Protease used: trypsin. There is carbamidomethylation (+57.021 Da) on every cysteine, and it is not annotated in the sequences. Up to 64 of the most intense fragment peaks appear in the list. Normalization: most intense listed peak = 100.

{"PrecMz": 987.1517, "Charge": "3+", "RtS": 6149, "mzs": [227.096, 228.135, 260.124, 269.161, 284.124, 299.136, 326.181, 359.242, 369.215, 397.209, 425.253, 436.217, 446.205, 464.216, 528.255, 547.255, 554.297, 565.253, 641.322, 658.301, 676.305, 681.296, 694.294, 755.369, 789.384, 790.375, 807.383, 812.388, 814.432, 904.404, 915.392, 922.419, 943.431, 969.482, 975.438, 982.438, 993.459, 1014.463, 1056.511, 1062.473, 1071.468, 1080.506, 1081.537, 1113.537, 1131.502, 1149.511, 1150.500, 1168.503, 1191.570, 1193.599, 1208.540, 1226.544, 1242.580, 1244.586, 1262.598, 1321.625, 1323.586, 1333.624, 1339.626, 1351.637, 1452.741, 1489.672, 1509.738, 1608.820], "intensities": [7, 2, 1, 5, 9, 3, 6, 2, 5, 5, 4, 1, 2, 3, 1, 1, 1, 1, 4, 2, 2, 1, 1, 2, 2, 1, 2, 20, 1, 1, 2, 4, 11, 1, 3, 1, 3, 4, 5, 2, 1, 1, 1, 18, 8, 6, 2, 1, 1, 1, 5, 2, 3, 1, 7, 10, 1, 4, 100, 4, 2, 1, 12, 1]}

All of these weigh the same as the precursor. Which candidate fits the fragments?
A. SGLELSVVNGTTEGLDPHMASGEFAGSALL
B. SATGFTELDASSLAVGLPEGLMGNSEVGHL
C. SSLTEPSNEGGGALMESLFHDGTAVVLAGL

Answer: B

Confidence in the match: 0.99
Labelled peaks: 269.161 y2, 326.181 y3, 425.253 y4, 554.297 y5, 641.322 y6, 755.369 y7, 812.388 y8, 943.431 y9, 1056.511 y10, 1113.537 y11, 1242.580 y12, 1339.626 y13, 1452.741 y14, 1509.738 y15, 1608.820 y16, 260.124 b3, 464.216 b5, 565.253 b6, 694.294 b7, 807.383 b8, 922.419 b9, 993.459 b10, 1351.637 b14, 1321.625 y13-18, 299.136 b4-18, 446.205 b5-18, 547.255 b6-18, 676.305 b7-18, 789.384 b8-18, 904.404 b9-18, 975.438 b10-18, 1062.473 b11-18, 1149.511 b12-18, 1262.598 b13-18, 1333.624 b14-18, 436.217 a5, 228.135 int(AVG), 284.124 int(PEG), 397.209 int(GLPE)